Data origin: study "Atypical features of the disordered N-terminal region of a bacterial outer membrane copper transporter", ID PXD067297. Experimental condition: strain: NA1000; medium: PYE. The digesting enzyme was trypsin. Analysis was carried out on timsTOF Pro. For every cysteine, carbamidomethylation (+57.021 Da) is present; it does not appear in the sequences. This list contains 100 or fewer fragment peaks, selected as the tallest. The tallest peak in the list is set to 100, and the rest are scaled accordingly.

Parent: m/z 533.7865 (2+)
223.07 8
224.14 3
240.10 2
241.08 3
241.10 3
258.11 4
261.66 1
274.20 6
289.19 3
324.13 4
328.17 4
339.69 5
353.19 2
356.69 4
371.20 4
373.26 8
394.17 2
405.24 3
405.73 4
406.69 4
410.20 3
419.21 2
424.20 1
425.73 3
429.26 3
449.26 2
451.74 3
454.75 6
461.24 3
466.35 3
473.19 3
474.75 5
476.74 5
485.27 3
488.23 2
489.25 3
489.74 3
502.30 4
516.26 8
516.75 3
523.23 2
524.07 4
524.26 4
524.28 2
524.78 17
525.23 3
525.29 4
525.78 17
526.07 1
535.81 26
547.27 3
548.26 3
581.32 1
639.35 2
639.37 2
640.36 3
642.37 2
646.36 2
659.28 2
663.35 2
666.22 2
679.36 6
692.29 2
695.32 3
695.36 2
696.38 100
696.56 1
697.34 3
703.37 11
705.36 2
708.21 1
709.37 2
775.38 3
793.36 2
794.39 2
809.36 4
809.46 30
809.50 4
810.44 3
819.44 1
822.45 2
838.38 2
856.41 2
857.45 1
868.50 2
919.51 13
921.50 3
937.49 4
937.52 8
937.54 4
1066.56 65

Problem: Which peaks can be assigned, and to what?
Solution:
m/z 373.26: y3 +VVR
m/z 502.30: y4 +E
m/z 639.35: y5 +H
m/z 696.38: y6 +G
m/z 809.46: y7 +I
m/z 405.24: y7 2+
m/z 937.52: y8 +Q
m/z 258.11: b2 +EQ
m/z 485.27: y4-NH3
m/z 679.36: y6-NH3
m/z 339.69: y6-H2O 2+
m/z 919.51: y8-H2O
m/z 240.10: b2-H2O
m/z 241.08: b2-NH3
m/z 353.19: b3-H2O
m/z 410.20: b4-H2O
m/z 547.27: b5-H2O
m/z 775.38: b7-H2O
m/z 524.78: precursor-H2O 2+
m/z 1066.56: precursor
m/z 324.13: int. GHE

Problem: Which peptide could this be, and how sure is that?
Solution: EQIGHEVVR
Match confidence: 0.99

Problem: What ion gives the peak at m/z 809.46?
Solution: The m/z 809.46 peak is y7, meaning the last 7 residues (IGHEVVR), charge 1+.

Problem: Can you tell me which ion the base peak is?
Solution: m/z 696.38, ion y6, the last 6 residues (GHEVVR), charge 1+.

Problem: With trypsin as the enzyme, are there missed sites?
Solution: It has none.